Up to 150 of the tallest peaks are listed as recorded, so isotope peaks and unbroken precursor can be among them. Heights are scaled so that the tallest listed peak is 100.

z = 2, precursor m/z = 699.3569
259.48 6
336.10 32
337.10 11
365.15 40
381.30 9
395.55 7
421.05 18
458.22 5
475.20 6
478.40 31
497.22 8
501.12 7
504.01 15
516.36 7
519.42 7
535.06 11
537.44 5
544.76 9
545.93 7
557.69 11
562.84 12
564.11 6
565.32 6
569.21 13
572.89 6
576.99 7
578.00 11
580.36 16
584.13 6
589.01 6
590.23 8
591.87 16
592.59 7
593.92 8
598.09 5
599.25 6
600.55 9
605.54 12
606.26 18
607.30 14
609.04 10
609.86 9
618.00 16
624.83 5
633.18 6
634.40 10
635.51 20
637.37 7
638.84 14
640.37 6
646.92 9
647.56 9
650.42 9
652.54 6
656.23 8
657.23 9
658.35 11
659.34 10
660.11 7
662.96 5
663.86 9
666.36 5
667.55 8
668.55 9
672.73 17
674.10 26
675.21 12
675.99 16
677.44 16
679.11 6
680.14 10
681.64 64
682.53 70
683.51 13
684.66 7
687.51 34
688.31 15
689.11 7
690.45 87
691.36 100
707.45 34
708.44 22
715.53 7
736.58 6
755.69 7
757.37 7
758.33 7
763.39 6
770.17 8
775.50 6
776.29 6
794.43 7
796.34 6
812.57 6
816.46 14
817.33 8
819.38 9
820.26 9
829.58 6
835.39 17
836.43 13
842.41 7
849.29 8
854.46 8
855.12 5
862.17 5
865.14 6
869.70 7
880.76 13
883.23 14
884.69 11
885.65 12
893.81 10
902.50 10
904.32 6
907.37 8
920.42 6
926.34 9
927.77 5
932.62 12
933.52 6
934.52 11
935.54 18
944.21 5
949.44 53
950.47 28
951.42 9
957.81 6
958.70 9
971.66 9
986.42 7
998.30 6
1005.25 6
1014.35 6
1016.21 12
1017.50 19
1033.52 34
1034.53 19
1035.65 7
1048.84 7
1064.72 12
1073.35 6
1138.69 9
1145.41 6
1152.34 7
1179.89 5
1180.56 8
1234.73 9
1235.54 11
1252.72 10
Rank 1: YGDLNQTQIFAK
Est. probability: 0.99
Modified residues: none; Molecular formula: C63H96N16O20; Precursor mass error: +0.4 ppm; Cleavages seen: 9 of 11; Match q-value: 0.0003
Peak identities:
365.15 y3
478.40 y4
606.26 y5
707.45 y6
835.39 y7
949.44 y8
1234.73 y11
618.00 y11++
336.10 b3
691.36 b6
920.42 b8
1033.52 b9
1180.56 b10
690.45 prec-H2O++
950.47 y8 isotope
1034.53 b9 isotope

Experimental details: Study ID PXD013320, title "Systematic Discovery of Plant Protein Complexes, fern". The sample comes from Ceratopteris richardii. Sample details: run type: fraction series; material: frond extract; extract: native extract, size exclusion chromatography. Proteolysis was carried out with trypsin. Measurements were performed with Orbitrap Fusion as the instrument. Fragments were measured at unit resolution, so match them within 0.5 m/z.